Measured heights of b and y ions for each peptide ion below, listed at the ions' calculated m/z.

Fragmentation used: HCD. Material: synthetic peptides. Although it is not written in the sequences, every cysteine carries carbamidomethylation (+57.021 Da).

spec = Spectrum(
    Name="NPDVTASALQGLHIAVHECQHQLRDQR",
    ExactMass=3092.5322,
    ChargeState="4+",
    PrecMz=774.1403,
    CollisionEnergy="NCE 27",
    ions=[
    (175.1190, 40, "y1"),
    (212.1030, 63, "b2"),
    (303.1775, 74, "y2"),
    (327.1299, 23, "b3"),
    (426.1983, 26, "b4"),
    (527.2460, 7, "b5"),
    (598.2831, 9, "b6"),
    (685.3151, 19, "b7"),
    (685.3231, 19, "y10(2+)"),
    (699.6888, 13, "y17(3+)"),
    (780.0697, 37, "y19(3+)"),
    (803.3868, 10, "y12(2+)"),
    (803.7487, 25, "y20(3+)"),
    (832.7594, 60, "y21(3+)"),
    (838.9053, 24, "y13(2+)"),
    (856.4385, 77, "y22(3+)"),
    (890.1210, 100, "y23(3+)"),
    (895.4474, 22, "y14(2+)"),
    (923.1438, 32, "y24(3+)"),
    (961.4861, 23, "y25(3+)"),
    (963.9768, 50, "y15(2+)"),
    (997.4949, 22, "b10"),
    (1020.5189, 31, "y16(2+)"),
    (1049.0295, 42, "y17(2+)"),
    (1113.0588, 21, "y18(2+)"),
    (1169.6010, 14, "y19(2+)"),
    (1248.6355, 10, "y21(2+)"),
    (1304.6593, 8, "b13")
]
)

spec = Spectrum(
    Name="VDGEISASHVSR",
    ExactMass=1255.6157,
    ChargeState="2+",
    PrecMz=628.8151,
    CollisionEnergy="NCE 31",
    ions=[
    (175.1190, 4, "y1"),
    (215.1026, 15, "b2"),
    (262.1510, 9, "y2"),
    (272.1241, 13, "b3"),
    (328.6774, 1, "y6(2+)"),
    (361.2194, 7, "y3"),
    (372.1934, 8, "y7(2+)"),
    (401.1667, 24, "b4"),
    (428.7354, 11, "y8(2+)"),
    (493.2567, 3, "y9(2+)"),
    (498.2783, 9, "y4"),
    (514.2507, 2, "b5"),
    (521.7675, 18, "y10(2+)"),
    (579.2809, 16, "y11(2+)"),
    (585.3104, 20, "y5"),
    (601.2828, 1, "b6"),
    (656.3475, 26, "y6"),
    (743.3795, 100, "y7"),
    (856.4636, 44, "y8"),
    (896.4108, 2, "b9"),
    (985.5061, 4, "y9"),
    (995.4792, 2, "b10"),
    (1042.5276, 21, "y10"),
    (1157.5546, 13, "y11")
]
)

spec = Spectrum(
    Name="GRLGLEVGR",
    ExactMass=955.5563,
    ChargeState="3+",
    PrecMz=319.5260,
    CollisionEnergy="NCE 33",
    ions=[
    (175.1190, 70, "y1"),
    (214.1299, 14, "b2"),
    (232.1404, 100, "y2"),
    (327.2139, 5, "b3"),
    (331.2088, 36, "y3"),
    (384.2354, 31, "b4"),
    (460.2514, 13, "y4"),
    (497.3195, 13, "b5"),
    (626.3621, 5, "b6")
]
)

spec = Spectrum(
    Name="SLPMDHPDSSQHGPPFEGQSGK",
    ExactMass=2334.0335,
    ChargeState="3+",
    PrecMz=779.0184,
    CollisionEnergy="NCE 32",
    ions=[
    (147.1128, 13, "y1"),
    (201.1234, 21, "b2"),
    (204.1343, 18, "y2"),
    (291.1663, 34, "y3"),
    (425.2087, 18, "y8(2+)"),
    (473.7351, 27, "y9(2+)"),
    (476.2463, 35, "y5"),
    (570.7753, 22, "y11(2+)"),
    (605.2889, 20, "y6"),
    (695.2962, 10, "b13(2+)"),
    (827.8764, 69, "y16(2+)"),
    (849.4101, 52, "y8"),
    (896.4059, 14, "y17(2+)"),
    (946.4629, 100, "y9"),
    (953.9194, 17, "y18(2+)"),
    (1003.4843, 84, "y10"),
    (1019.4396, 13, "y19(2+)"),
    (1067.9659, 31, "y20(2+)"),
    (1140.5432, 19, "y11"),
    (1195.5048, 19, "b11"),
    (1442.6659, 11, "y14"),
    (1654.7456, 14, "y16")
]
)

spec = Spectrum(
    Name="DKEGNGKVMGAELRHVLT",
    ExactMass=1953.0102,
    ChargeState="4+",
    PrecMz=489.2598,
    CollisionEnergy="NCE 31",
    ions=[
    (120.0655, 47, "y1"),
    (233.1496, 17, "y2"),
    (244.1292, 10, "b2"),
    (301.1324, 1, "b6(2+)"),
    (369.7347, 6, "y6(2+)"),
    (373.1718, 7, "b3"),
    (414.7141, 6, "b8(2+)"),
    (430.1932, 1, "b4"),
    (495.9208, 6, "b14(3+)"),
    (498.2853, 7, "y9(2+)"),
    (527.9559, 3, "y15(3+)"),
    (541.6071, 100, "b15(3+)"),
    (544.2637, 4, "b11(2+)"),
    (563.8055, 9, "y10(2+)"),
    (570.9700, 7, "y16(3+)"),
    (574.6299, 43, "b16(3+)"),
    (601.2576, 2, "b6"),
    (608.7850, 2, "b12(2+)"),
    (612.3246, 17, "b17(3+)"),
    (613.3397, 12, "y11(2+)"),
    (665.3270, 2, "b13(2+)"),
    (729.3526, 5, "b7"),
    (738.4621, 2, "y6"),
    (743.3776, 9, "b14(2+)"),
    (811.9070, 42, "b15(2+)"),
    (861.4412, 4, "b16(2+)"),
    (995.5632, 2, "y9")
]
)

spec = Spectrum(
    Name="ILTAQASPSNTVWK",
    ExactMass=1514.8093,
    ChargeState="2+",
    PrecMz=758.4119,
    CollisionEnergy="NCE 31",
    ions=[
    (147.1128, 15, "y1"),
    (227.1754, 61, "b2"),
    (328.2231, 33, "b3"),
    (333.1921, 32, "y2"),
    (399.2602, 9, "b4"),
    (416.2216, 6, "y7(2+)"),
    (432.2605, 7, "y3"),
    (527.3188, 7, "b5"),
    (533.3082, 7, "y4"),
    (559.2855, 7, "y10(2+)"),
    (594.8040, 2, "y11(2+)"),
    (598.3559, 9, "b6"),
    (645.3279, 4, "y12(2+)"),
    (647.3511, 6, "y5"),
    (685.3879, 4, "b7"),
    (734.3832, 7, "y6"),
    (831.4359, 95, "y7"),
    (918.4680, 100, "y8"),
    (989.5051, 94, "y9"),
    (1117.5636, 37, "y10"),
    (1188.6007, 30, "y11"),
    (1289.6484, 39, "y12")
]
)

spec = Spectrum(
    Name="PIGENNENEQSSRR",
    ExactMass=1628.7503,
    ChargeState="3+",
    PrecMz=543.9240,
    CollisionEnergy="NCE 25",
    ions=[
    (175.1190, 1, "y1"),
    (211.1441, 9, "b2"),
    (268.1656, 1, "b3"),
    (317.1750, 1, "y5(2+)"),
    (397.2082, 1, "b4"),
    (438.7177, 1, "y7(2+)"),
    (503.2390, 1, "y8(2+)"),
    (511.2511, 1, "b5"),
    (560.2605, 1, "y9(2+)"),
    (617.2820, 5, "y10(2+)"),
    (633.3427, 1, "y5"),
    (681.8033, 3, "y11(2+)"),
    (710.3140, 100, "y12(2+)"),
    (728.3266, 1, "b13(2+)"),
    (754.3366, 1, "b7"),
    (766.8560, 22, "y13(2+)"),
    (997.4221, 1, "b9")
]
)

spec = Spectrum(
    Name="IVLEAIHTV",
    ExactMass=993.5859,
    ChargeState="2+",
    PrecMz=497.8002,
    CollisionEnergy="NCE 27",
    ions=[
    (110.0706, 2, "imm(H)"),
    (118.0863, 1, "y1"),
    (213.1598, 56, "b2"),
    (219.1339, 2, "y2"),
    (326.2438, 5, "b3"),
    (356.1928, 19, "y3"),
    (391.7240, 10, "y7(2+)"),
    (441.2582, 1, "y8(2+)"),
    (455.2864, 1, "b4"),
    (469.2769, 5, "y4"),
    (526.3235, 2, "b5"),
    (540.3140, 16, "y5"),
    (669.3566, 25, "y6"),
    (776.4665, 1, "b7"),
    (782.4407, 100, "y7"),
    (881.5091, 15, "y8")
]
)

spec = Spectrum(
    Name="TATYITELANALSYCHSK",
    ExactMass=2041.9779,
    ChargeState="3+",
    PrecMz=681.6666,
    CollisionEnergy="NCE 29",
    ions=[
    (147.1128, 12, "y1"),
    (173.0921, 91, "b2"),
    (234.1448, 13, "y2"),
    (266.1208, 6, "y4(2+)"),
    (274.1397, 32, "b3"),
    (371.2037, 20, "y3"),
    (437.2031, 13, "b4"),
    (447.7105, 11, "y7(2+)"),
    (483.2291, 3, "y8(2+)"),
    (531.2344, 24, "y4"),
    (540.2505, 8, "y9(2+)"),
    (550.2871, 7, "b5"),
    (575.7691, 10, "y10(2+)"),
    (632.3112, 20, "y11(2+)"),
    (651.3348, 5, "b6"),
    (694.2977, 34, "y5"),
    (696.8325, 19, "y12(2+)"),
    (747.3563, 83, "y13(2+)"),
    (780.3774, 6, "b7"),
    (781.3298, 100, "y6"),
    (803.8983, 61, "y14(2+)"),
    (885.4300, 27, "y15(2+)"),
    (893.4615, 3, "b8"),
    (894.4138, 67, "y7"),
    (935.9538, 31, "y16(2+)"),
    (964.4986, 3, "b9"),
    (965.4509, 36, "y8"),
    (971.4724, 3, "y17(2+)"),
    (1079.4939, 58, "y9"),
    (1150.5310, 48, "y10"),
    (1263.6150, 20, "y11"),
    (1392.6576, 11, "y12"),
    (1493.7053, 13, "y13")
]
)

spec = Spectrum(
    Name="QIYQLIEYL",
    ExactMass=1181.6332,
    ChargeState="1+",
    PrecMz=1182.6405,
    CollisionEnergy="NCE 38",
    ions=[
    (242.1499, 81, "b2"),
    (405.2133, 100, "b3"),
    (533.2719, 19, "b4")
]
)

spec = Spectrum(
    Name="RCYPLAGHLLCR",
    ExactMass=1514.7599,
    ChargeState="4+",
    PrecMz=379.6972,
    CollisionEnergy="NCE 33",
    ions=[
    (175.1190, 60, "y1"),
    (317.1390, 100, "b2"),
    (335.1496, 16, "y2"),
    (346.1955, 6, "y9(3+)"),
    (349.6920, 49, "y5(2+)"),
    (378.2027, 38, "y6(2+)"),
    (413.7213, 47, "y7(2+)"),
    (448.2337, 63, "y3"),
    (470.2633, 24, "y8(2+)"),
    (480.2024, 100, "b3"),
    (518.7897, 9, "y9(2+)"),
    (561.3177, 88, "y4"),
    (698.3766, 12, "y5"),
    (755.3981, 33, "y6"),
    (826.4352, 40, "y7"),
    (939.5193, 5, "y8")
]
)